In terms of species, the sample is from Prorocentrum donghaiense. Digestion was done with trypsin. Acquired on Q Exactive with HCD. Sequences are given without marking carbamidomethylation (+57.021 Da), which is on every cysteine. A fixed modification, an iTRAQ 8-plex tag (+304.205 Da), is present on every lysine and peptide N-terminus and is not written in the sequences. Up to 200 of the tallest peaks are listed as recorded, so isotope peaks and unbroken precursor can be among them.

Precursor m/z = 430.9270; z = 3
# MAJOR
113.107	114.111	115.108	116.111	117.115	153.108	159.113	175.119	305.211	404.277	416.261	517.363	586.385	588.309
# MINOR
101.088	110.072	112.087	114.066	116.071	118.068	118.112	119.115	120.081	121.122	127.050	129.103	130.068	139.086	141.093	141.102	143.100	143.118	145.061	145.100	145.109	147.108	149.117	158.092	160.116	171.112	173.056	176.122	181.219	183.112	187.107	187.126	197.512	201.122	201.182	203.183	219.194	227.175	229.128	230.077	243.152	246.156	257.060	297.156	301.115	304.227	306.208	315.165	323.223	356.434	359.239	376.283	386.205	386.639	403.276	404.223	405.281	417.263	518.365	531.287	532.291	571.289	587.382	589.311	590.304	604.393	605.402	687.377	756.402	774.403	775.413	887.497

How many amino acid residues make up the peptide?
Peptide length = 10 residues.

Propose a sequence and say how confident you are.
VLSVGDGIAR
ID confidence: confident, 99%

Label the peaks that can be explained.
112.087: imm R-NH3
113.107: tag reporter
114.111: tag reporter
115.108: tag reporter
116.111: tag reporter
117.115: tag reporter
118.112: tag reporter
119.115: tag reporter
121.122: tag reporter
143.118: GI-CO internal
145.061: GD-CO internal
158.092: y1-NH3
159.113: SV-CO internal
160.116: SV-CO internal+i
171.112: GI internal
173.056: GD internal
175.119: y1
176.122: y1+i
183.112: LS-H2O internal
187.107: SV internal
201.122: LS internal
229.128: y2-NH3
230.077: GDG internal
246.156: y2
305.211: whole tag
359.239: y3
376.283: a1
404.277: b1
405.281: b1+i
416.261: y4
417.263: y4+i
517.363: b2
518.365: b2+i
531.287: y5
532.291: y5+i
586.385: b3-H2O
588.309: y6
589.311: y6+i
604.393: b3
605.402: b3+i
687.377: y7
756.402: y8-H2O
774.403: y8
775.413: y8+i
887.497: y9

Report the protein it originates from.
ATP synthase subunit alpha (PCOR1329_LOCUS52750, A0ABN9UY11, Prorocentrum cordatum), residues 90 to 99 (shared; other genes: 3).

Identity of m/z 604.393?
The peak at m/z 604.393 belongs to b3, i.e. the first 3 residues (VLS), charge 1+.

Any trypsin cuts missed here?
The peptide contains none.